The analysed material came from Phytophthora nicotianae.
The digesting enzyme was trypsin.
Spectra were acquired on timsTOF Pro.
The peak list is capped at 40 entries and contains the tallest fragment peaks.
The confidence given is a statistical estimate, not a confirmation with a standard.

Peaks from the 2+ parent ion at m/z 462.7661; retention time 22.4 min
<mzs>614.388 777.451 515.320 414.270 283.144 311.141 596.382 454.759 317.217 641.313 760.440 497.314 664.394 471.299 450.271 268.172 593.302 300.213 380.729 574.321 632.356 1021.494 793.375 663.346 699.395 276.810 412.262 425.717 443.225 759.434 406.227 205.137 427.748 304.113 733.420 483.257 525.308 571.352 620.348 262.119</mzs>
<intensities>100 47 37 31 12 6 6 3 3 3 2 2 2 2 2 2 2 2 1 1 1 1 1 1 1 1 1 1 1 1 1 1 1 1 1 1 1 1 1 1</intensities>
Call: FYVTPIGK (confidence 99%)
Molecular formula: C46H69N9O11
Mass error: +6.5 ppm
Backbone bonds with an ion: 5 of 7
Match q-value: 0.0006
Measured neutral mass: 923.518 Da
Stretches of unproven order: I6-K8
What each peak is:
ion	m/z
a2	283.144
b2	311.141
y3	317.217
y4	414.270
y5-H2O	497.314
y5	515.320
y6-H2O	596.382
y6	614.388
y7-H2O	759.434
y7	777.451